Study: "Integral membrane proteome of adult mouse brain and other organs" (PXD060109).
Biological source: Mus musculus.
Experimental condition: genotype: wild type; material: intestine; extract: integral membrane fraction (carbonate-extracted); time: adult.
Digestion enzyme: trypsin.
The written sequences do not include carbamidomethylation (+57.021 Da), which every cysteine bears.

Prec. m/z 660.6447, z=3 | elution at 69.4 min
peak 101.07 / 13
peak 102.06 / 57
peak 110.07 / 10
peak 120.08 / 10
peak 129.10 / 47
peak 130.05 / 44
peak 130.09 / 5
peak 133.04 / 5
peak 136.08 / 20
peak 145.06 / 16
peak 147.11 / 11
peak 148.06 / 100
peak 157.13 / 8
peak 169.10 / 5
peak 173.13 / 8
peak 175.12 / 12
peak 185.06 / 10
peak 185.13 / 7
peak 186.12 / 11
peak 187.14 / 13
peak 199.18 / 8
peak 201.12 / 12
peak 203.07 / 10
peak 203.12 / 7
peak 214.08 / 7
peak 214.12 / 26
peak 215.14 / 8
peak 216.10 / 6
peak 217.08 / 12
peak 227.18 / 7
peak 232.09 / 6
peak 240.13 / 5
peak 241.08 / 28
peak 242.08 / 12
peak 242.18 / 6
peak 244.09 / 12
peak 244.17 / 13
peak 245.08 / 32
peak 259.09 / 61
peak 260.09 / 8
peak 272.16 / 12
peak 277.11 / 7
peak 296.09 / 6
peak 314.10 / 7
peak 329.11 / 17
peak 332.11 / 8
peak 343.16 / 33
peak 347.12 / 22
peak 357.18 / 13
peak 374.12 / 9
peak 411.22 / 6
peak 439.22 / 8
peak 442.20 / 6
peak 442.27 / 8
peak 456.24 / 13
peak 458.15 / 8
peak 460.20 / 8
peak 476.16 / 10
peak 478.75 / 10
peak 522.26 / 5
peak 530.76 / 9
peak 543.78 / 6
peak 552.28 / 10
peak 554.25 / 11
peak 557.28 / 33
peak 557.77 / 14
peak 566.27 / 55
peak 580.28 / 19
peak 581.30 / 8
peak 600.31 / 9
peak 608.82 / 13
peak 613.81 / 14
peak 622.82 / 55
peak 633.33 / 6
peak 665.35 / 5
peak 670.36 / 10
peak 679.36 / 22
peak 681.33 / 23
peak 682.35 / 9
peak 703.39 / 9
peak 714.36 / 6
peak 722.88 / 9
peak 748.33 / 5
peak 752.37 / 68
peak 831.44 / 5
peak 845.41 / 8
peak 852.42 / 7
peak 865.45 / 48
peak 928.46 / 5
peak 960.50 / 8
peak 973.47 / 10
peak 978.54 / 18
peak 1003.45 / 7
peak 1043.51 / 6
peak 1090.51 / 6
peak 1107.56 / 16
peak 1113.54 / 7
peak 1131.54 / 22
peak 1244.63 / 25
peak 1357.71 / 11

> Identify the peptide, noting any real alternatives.
LKSDHTYQSALLSGSDEE (confident)

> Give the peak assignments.
101.07 = Q immonium | 102.06 = E immonium | 110.07 = H immonium | 130.05 = y(1)-H2O | 136.08 = Y immonium | 148.06 = y(1) | 214.08 = int SGS-H2O | 232.09 = int SGS | 242.08 = int GSD-H2O | 242.18 = b(2) | 259.09 = y(2)-H2O | 260.09 = int GSD | 272.16 = int SAL | 277.11 = y(2) | 314.10 = int SDE-H2O | 332.11 = int SDE | 347.12 = int SGSD | 374.12 = y(3)-H2O | 530.76 = b(9)^2 | 557.28 = b(10)-H2O^2 | 557.77 = b(10)-NH3^2 | 566.27 = b(10)^2 | 581.30 = b(5) | 613.81 = b(11)-H2O^2 | 622.82 = b(11)^2 | 670.36 = b(12)-H2O^2 | 679.36 = b(12)^2 | 682.35 = b(6) | 714.36 = b(13)-NH3^2 | 722.88 = b(13)^2 | 845.41 = b(7) | 852.42 = b(16)^2 | 973.47 = b(8) | 1113.54 = b(10)-H2O | 1131.54 = b(10) | 1244.63 = b(11) | 1357.71 = b(12)

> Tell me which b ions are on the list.
b2, b5, b6, b7, b8, b9, b10, b11, b12, b13 and b16.